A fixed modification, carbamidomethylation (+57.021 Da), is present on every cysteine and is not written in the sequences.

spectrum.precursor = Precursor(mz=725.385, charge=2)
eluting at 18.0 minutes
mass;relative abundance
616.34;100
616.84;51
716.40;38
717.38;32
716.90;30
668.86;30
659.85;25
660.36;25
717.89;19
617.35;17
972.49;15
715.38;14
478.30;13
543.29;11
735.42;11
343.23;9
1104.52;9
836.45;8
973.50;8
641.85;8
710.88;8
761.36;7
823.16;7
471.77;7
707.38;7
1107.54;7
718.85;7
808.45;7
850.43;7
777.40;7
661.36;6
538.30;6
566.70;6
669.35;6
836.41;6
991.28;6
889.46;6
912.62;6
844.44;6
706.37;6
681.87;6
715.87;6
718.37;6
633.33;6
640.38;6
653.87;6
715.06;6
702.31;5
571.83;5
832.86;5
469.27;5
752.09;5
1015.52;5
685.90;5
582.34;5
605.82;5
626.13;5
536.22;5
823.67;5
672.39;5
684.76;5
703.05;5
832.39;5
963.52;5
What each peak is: y4 478.30, y6 735.42, y7 850.43, y8 963.52, y10 1107.54, b3 343.23, b7 715.38, b8 844.44, b9 972.49, b11(2+) 616.34, b12(2+) 659.85, y7-H2O 832.39, b5-H2O 469.27, b6-H2O 582.34, p-H2O(2+) 716.40, b9 13C 973.50
Sequences that fit:
1) KDVGSLDEKMKSL [confident, 99%]
Mods: none
Calculated mass: 1448.7545 Da
Bond coverage: 8 of 12
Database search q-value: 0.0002
Protein's organism: Homo sapiens

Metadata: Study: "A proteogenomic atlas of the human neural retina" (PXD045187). Sample: Homo sapiens. Sample details: material: neural retina; clinical group: healthy (no visual impairment). Protease for the digest: chymotrypsin. Note that the instrument was timsTOF Pro 2. Fragments were measured at unit resolution, so match them within 0.5 m/z.